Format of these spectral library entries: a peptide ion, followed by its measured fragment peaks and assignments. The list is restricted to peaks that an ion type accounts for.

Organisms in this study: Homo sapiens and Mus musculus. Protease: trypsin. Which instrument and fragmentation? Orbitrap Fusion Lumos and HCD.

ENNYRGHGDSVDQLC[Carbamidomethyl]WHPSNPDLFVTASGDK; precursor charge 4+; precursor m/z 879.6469
244.129,184 y2-H2O;319.161,190 y3
326.171,186 int. PDL;406.193,332 y4
477.231,284 y5;513.213,307 b9-H2O++
522.218,409 b9++;556.729,458 b10-H2O++
565.734,369 b10++;578.278,755 y6
663.777,263 b12-H2O++;672.783,655 b12++
677.347,492 y7;724.358,241 y14++
736.811,410 b13++;824.415,572 y8
860.364,272 b22+++;871.385,347 b7
873.371,213 b15++;875.144,219 precursor-H2O++++
875.395,443 precursor-NH3++++;875.645,707 precursor-NH3++++ M+1
937.499,345 y9;1026.433,196 b17-NH3++
1034.938,241 b17++;1086.505,181 y19++
1144.026,378 y20++;1149.578,674 y11
1263.622,180 y12;1290.041,273 b22++
1447.706,999 y14
How sure: near certain, 99%

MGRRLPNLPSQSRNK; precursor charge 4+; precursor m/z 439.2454
147.113,163 y1;185.092,65 int. PS
251.140,50 b4++;308.164,49 y5-NH3++
400.207,50 y7-NH3++;404.716,63 b7-NH3++
408.720,150 y7++;413.230,972 b7++
426.232,65 int. LPSQ;434.743,232 precursor-H2O++++
434.991,499 precursor-NH3++++;435.240,285 precursor-NH3++++ M+1
461.258,49 b8-NH3++;469.772,999 b8++
486.279,51 y4-H2O;487.263,92 y4-NH3
498.609,167 b13+++;504.289,381 y4
536.624,275 b14+++;552.809,210 b10-H2O++
561.814,316 b10++;615.321,155 y5-NH3
625.843,65 b11++;632.348,194 y5
702.354,110 y6-NH3;719.380,189 y6
808.425,82 b7-NH3;816.432,136 y7
How sure: near certain, 99%

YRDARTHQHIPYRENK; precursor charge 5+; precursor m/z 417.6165
147.113,179 y1;261.156,88 y2
303.145,100 b2-NH3;389.193,144 b9+++
395.198,161 y6-NH3++;403.711,803 y6++
435.198,999 b3;450.725,338 b7++
459.238,69 b11+++;460.253,139 y7++
466.251,174 int. ARTH;514.754,386 b8++
546.265,70 int. PYRE;574.769,127 b9-NH3++
583.284,936 b9++;660.309,219 int. PYREN
692.337,138 y5-NH3;709.362,206 y5
789.392,88 y6-NH3;806.414,444 y6
How sure: near certain, 99%

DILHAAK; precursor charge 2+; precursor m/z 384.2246
147.113,172 y1;181.108,17 int. HA-CO
200.139,28 y2-H2O;201.123,999 a2
209.103,134 int. HA;213.627,32 y4++
218.150,139 y2;223.156,30 int. LH-CO
229.118,114 b2;251.151,173 int. LH
270.169,61 y5++;280.141,53 int. HAA
289.187,222 y3;322.188,199 int. LHA
326.711,24 y6++;393.225,99 int. LHAA
408.236,30 y4-H2O;426.246,242 y4
451.266,20 a4;479.261,45 b4
539.330,434 y5;550.298,48 b5
621.336,18 b6
How sure: near certain, 99%

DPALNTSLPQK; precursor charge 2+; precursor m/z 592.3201
141.102,28 int. PA-CO;147.113,71 y1
157.134,42 int. AL-CO;169.097,58 int. PA
185.092,293 a2;185.128,23 int. AL
213.087,359 b2;216.098,30 int. NT
226.119,159 int. PQ;256.129,46 a3
257.161,24 y2-H2O;258.145,38 y2-NH3
266.114,120 b3-H2O;275.172,49 y2
282.181,32 int. PAL;284.124,956 b3
354.214,58 y3-H2O;355.198,45 y3-NH3
369.214,75 a4;372.224,999 y3
379.198,22 b4-H2O;397.209,194 b4
485.309,91 y4;511.251,65 b5
526.297,26 y10-NH3++;534.807,120 y10++
572.341,136 y5;583.317,24 precursor-H2O++
583.810,50 precursor-NH3++;612.300,46 b6
673.388,231 y6;681.321,31 b7-H2O
699.331,32 b7;769.420,45 y7-H2O
770.410,102 y7-NH3;787.431,771 y7
794.405,55 b8-H2O;812.416,48 b8
900.515,443 y8;954.529,34 y9-NH3
How sure: near certain, 99%

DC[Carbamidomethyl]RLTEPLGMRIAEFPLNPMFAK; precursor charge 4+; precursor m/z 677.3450
147.113,30 y1;183.149,109 int. PL-CO
211.144,46 int. PL;212.103,29 int. NP
218.150,27 y2;297.160,93 y5++
325.187,107 int. PLN;365.219,85 y3
376.169,33 int. PMF;436.701,45 b7++
459.250,125 y8++;496.260,41 y4
593.311,468 y5;644.680,27 y17+++
646.296,48 b5;690.330,36 y6-NH3
707.354,419 y6;757.386,38 b13++
775.340,228 b6;820.437,146 y7
821.905,692 b14++;861.446,139 y15++
886.434,68 b15-H2O++;895.439,999 b15++
917.490,216 y8;966.515,83 y17++
1000.507,133 b17++;1057.530,63 b18++
How sure: near certain, 99%